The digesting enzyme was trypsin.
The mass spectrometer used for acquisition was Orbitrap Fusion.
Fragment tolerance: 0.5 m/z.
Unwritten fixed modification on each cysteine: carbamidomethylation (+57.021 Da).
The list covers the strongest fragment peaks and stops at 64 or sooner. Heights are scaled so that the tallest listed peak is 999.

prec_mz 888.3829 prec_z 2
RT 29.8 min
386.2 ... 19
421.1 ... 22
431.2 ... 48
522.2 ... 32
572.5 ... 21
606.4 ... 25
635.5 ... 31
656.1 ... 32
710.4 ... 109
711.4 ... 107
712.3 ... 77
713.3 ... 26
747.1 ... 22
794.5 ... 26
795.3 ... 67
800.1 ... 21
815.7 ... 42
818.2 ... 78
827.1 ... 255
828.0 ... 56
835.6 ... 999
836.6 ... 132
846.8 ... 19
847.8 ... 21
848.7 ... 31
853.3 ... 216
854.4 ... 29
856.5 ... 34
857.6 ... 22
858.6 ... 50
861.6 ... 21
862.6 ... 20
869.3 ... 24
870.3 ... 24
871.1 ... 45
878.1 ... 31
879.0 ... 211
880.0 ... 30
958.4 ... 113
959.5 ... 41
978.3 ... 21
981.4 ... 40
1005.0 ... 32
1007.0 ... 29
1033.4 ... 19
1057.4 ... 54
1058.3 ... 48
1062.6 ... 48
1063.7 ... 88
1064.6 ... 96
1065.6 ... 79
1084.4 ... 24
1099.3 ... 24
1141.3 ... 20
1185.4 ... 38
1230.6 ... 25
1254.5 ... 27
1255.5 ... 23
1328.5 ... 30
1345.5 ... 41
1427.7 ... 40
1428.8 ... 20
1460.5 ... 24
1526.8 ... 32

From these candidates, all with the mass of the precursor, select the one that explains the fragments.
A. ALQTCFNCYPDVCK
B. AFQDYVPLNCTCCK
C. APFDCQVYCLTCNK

APFDCQVYCLTCNK, listed as C. How many b and y ions does each candidate match? 3 for A, 1 for B and 15 for C.

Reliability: confident, 99%
Fragment matches:
- 853.3: y(13)++
- 879.0: prec-H2O++
- 958.4: y(7)+
- 795.3: y(6)+
- 1057.4: y(8)+
- 431.2: b(4)+
- 959.5: y(7)+ M+1
- 1345.5: y(10)+
- 981.4: b(8)+
- 1185.4: y(9)+
- 522.2: y(4)+
- 1328.5: y(10)-NH3+
- 1254.5: b(10)+
- 1460.5: y(11)+
- 1255.5: b(10)+ M+1
- 421.1: y(3)+